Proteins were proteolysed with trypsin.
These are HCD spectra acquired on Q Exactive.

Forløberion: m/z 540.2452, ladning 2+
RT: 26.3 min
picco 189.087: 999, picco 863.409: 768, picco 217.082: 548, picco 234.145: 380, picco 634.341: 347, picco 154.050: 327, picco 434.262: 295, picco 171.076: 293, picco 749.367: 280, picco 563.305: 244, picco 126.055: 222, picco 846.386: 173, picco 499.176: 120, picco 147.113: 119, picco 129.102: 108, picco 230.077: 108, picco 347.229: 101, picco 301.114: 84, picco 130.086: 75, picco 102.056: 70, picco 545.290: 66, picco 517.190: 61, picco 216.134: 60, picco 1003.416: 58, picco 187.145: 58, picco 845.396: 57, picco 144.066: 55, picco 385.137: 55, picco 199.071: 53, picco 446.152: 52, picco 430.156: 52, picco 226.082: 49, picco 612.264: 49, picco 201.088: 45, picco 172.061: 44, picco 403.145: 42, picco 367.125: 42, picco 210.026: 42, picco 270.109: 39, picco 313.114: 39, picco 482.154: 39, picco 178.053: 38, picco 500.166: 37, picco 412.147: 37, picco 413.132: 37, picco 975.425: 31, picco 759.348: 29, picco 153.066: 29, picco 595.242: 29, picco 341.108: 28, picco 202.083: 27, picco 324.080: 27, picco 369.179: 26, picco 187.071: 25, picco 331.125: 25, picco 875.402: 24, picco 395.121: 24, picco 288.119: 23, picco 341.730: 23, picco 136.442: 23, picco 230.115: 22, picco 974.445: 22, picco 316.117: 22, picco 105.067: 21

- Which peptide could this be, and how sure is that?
  SENDAESISK, probability 99%

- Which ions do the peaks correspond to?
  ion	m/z
imm. E	102.056
y1-H2O	129.102
y1-NH3	130.086
y1	147.113
DA internal	187.071
a2	189.087
b2-H2O	199.071
AE internal	201.088
ND-CO internal	202.083
y2-H2O	216.134
b2	217.082
ND internal	230.077
y2	234.145
AES-H2O internal	270.109
AES internal	288.119
NDA internal	301.114
b3-H2O	313.114
DAE internal	316.117
b3	331.125
y3	347.229
DAES internal	403.145
ENDA internal	430.156
y4	434.262
b4	446.152
b5-H2O	499.176
b5-NH3	500.166
b5	517.190
y5-H2O	545.290
y5	563.305
y6	634.341
y7	749.367
y8-H2O	845.396
y8-NH3	846.386
y8	863.409
y9-H2O	974.445
y9-NH3	975.425

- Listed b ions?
  b2, b3, b4 and b5.

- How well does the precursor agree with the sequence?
  The calculated m/z comes out at 540.2462, for an error of -1.9 ppm.

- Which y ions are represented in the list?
  y1, y2, y3, y4, y5, y6, y7 and y8.

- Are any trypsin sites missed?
  There are none.